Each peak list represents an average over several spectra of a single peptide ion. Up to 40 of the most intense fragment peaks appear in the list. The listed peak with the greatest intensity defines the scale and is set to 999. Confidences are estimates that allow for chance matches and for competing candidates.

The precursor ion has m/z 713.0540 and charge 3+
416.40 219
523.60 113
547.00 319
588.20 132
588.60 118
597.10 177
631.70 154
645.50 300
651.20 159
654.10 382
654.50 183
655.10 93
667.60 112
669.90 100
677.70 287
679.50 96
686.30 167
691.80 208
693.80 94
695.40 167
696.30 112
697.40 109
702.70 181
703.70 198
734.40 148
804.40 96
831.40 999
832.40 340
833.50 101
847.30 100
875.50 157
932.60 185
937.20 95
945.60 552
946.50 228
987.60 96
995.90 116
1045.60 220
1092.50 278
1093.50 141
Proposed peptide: LHILVNNAGIM(+15.99)NPPFELTK
Chance of being right: 90%
Modifications: oxidation on M11
Theoretical neutral mass: 2136.1401 Da
Share of listed intensity explained: 61%
Peak identities:
416.40: y7^2+
523.60: b10^2+
547.00: y9^2+
597.10: b11^2+
631.70: y11^2+
654.10: b12^2+
667.60: y12^2+
702.70: b13^2+
734.40: y6
804.40: b7
831.40: y7
832.40: y7 isotope
875.50: b8
932.60: b9
945.60: b17^2+ or y8
995.90: b18^2+
1045.60: b10
1092.50: y9
1093.50: y9 isotope

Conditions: The sample originates from Schizosaccharomyces pombe. Fragment ions were generated by CID. The fragment scans are low resolution (about ±0.5 m/z).